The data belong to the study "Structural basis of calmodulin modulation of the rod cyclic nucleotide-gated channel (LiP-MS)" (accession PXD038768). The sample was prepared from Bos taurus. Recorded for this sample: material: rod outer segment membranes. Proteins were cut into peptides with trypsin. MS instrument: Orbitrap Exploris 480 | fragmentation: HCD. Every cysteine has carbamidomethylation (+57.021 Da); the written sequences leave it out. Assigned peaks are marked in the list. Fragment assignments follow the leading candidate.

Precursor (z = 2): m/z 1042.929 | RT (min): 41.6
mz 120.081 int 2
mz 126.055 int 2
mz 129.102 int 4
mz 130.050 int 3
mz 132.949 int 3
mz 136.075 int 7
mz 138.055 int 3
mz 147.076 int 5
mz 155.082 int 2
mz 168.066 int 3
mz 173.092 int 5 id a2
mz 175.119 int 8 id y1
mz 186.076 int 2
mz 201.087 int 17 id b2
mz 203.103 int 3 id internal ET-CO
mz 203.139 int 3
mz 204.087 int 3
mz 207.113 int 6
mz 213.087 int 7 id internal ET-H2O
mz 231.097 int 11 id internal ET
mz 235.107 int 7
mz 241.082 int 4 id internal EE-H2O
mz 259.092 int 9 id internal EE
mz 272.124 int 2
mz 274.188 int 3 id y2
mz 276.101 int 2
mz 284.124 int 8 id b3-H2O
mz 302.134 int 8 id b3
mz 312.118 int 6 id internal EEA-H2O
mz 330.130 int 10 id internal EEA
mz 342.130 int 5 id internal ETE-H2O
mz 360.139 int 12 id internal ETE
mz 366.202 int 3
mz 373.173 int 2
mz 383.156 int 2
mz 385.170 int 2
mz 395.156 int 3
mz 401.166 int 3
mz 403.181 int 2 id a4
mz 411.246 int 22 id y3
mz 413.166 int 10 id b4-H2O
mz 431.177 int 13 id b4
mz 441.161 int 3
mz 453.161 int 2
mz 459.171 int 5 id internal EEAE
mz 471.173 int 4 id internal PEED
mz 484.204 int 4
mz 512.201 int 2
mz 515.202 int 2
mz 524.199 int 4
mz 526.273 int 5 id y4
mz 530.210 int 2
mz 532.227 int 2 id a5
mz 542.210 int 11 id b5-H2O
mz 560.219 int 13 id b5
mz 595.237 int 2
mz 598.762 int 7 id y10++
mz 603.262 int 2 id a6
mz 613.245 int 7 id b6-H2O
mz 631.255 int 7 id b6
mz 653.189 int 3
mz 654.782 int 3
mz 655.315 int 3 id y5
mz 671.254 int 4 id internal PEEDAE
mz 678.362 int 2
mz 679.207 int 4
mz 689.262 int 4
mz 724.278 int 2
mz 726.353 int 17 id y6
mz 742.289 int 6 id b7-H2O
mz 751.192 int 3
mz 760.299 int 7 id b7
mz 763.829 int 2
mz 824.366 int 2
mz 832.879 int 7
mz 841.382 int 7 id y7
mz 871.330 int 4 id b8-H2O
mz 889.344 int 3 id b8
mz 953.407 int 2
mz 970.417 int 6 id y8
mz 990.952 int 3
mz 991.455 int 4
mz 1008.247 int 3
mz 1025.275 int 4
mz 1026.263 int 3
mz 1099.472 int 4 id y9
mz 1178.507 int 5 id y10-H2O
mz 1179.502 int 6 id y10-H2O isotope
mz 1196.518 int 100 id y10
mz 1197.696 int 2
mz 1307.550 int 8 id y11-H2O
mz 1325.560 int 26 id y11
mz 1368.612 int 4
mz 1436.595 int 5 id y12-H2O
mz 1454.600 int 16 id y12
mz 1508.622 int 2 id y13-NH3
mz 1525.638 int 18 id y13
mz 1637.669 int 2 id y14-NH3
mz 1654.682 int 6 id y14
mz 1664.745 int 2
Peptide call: AETEEAEEPEEDAEDHVR
Conf.: 99%
Calculated monoisotopic mass: 2083.8454 Da | Backbone bonds with an ion: 16 of 17 | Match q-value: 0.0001 | Protein match: Microtubule associated protein 1B (MAP1B, A0A3Q1MTY6) | Neutral mass: 2083.843 Da | Order not fixed by the main ion series: A1-E2